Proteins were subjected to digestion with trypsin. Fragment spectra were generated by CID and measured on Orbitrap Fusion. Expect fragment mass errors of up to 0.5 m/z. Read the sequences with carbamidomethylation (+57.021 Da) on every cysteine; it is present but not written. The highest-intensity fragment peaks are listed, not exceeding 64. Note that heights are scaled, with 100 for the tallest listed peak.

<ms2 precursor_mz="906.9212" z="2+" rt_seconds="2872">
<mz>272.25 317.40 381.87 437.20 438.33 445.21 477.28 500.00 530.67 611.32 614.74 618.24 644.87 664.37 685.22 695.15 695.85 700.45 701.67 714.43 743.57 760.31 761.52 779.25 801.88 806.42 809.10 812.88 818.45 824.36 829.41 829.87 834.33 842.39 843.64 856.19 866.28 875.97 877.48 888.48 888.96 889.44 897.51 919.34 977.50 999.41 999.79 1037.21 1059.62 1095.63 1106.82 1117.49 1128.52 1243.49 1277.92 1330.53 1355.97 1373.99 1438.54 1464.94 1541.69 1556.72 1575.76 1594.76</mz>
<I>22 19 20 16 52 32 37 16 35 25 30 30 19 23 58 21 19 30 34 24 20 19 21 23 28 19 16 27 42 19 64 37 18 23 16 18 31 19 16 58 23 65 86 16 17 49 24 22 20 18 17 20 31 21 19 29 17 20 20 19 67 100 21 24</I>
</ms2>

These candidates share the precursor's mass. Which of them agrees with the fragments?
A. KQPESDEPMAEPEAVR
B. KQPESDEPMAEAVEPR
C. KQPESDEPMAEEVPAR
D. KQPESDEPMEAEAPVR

Chosen: B (KQPESDEPMAEAVEPR). b and y ions matched: 10 for A, 12 for B, 10 for C and 9 for D.

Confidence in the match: near certain
Fragment matches: 272.25 is y2, 685.22 is b6, 700.45 is y6, 897.51 is precursor-H2O^2+, 999.41 is y9, 1128.52 is y10, 1243.49 is y11, 1330.53 is y12, 1541.69 is b14, 1556.72 is y14